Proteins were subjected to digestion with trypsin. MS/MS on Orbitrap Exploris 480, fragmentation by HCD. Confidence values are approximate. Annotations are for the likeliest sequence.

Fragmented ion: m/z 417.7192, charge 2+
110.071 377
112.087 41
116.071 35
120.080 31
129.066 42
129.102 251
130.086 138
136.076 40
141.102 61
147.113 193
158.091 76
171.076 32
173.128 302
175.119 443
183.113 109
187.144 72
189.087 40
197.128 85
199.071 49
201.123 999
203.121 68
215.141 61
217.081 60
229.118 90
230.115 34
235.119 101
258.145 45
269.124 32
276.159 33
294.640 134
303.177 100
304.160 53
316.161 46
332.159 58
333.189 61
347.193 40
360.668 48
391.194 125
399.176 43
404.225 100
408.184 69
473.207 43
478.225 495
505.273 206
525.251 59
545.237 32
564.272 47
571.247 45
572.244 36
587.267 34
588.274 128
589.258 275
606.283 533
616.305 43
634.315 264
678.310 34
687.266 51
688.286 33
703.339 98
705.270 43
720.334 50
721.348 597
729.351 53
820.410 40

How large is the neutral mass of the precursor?
M = (m/z − 1.00728) × 2 = 833.424 Da.

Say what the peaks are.
112.087 imm. R-NH3 | 129.066 AG internal | 158.091 y1-NH3 | 173.128 a2 | 175.119 y1 | 183.113 b2-H2O | 189.087 SE-CO internal | 199.071 SE-H2O internal | 201.123 b2 | 217.081 SE internal | 230.115 TAG internal | 316.161 y3-NH3 | 333.189 y3 | 404.225 y4 | 505.273 y5 | 616.305 y6-H2O | 634.315 y6 | 703.339 y7-H2O | 721.348 y7

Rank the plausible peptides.
ISETAGTR (confidence 99%)

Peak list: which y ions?
y1, y3, y4, y5, y6 and y7.

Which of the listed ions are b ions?
b2.